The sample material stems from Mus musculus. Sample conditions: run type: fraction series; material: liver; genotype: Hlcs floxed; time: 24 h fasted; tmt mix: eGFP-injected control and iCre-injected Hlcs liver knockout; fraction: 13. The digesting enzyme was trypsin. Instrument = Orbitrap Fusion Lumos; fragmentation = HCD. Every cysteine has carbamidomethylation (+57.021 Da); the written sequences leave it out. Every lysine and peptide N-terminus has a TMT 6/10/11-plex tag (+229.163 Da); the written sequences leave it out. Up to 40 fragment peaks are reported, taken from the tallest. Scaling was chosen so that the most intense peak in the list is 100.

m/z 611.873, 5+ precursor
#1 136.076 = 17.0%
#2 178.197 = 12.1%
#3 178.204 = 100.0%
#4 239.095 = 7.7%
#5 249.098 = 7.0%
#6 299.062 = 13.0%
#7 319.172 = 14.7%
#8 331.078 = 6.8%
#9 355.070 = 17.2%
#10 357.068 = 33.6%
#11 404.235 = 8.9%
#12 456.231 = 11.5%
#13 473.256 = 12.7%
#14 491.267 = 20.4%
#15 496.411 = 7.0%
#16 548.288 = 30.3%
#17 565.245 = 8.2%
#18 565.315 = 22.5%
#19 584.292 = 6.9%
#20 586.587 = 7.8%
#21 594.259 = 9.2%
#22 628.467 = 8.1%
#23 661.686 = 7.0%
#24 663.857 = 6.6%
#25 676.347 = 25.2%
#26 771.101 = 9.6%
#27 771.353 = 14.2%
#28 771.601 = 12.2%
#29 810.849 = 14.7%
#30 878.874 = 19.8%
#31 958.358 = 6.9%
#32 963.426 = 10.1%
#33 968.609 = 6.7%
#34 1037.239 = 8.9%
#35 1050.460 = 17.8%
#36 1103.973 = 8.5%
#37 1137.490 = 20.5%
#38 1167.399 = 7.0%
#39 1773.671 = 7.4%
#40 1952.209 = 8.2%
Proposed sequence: SSSGQSSGYTQHGSGSGHSSSYEQHGSR
Conf.: 90%
Other possibilities: none
PTMs: only the fixed ones | Molecular formula: C119[13C]4H184N41[15N]O50 | Monoisotopic mass: 3054.3251 Da | Cleavages seen: 11 of 27 | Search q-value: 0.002 | Protein's organism: Homo sapiens | Precursor neutral mass: 3054.329 Da
Fragment assignments: b4 548.29, b5 676.35, y10 1137.49, b3 491.27, y17^2 878.87, y9 1050.46, immonium Y 136.08, y3 319.17, b3-H2O 473.26, y4 456.23, y8 963.43, b2 404.24, y5 584.29